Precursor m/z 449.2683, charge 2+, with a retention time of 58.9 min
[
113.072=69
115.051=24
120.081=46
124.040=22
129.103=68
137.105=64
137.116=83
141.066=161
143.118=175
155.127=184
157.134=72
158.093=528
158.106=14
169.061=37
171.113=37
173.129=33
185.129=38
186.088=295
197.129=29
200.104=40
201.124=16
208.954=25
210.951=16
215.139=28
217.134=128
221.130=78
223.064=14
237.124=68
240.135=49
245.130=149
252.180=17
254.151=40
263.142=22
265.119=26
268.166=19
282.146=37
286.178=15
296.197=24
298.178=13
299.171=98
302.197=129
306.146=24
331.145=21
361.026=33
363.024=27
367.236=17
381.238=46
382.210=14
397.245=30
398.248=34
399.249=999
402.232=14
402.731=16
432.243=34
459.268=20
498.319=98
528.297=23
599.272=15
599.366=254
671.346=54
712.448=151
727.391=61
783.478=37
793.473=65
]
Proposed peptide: NAITVPFK(+8) (confidence 99%)
Modified residues: a heavy SILAC label on K8
Calculated mass: 896.5211 Da
Mass error: +1.1 ppm
Backbone bonds with an ion: 6 of 7
Source protein: Transcriptional regulator protein Pur-beta (PURB, Q96QR8)
Position in protein: 256-263
Species: Homo sapiens
What each peak is: 120.08 is immonium F, 137.12 is y1-H2O, 155.13 is y1, 157.13 is int AI-CO, 158.09 is a2, 169.06 is b2-NH3, 173.13 is int TV-CO, 185.13 is int AI, 186.09 is b2, 197.13 is int VP, 201.12 is int TV, 215.14 is int IT, 217.13 is int PF-CO, 245.13 is int PF, 268.17 is int AIT-H2O, 282.15 is b3-NH3, 286.18 is int AIT, 298.18 is int TVP, 299.17 is b3, 302.20 is y2, 381.24 is y3-H2O, 382.21 is b4-H2O, 399.25 is y3, 498.32 is y4, 599.37 is y5, 712.45 is y6

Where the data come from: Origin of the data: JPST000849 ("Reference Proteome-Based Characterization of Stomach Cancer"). Sample origin: Homo sapiens. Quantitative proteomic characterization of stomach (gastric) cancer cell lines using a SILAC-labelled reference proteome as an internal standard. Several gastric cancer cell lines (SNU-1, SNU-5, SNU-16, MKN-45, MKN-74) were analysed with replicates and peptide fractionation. The protease used was trypsin. The spectra come from Q Exactive, and fragmentation was by HCD.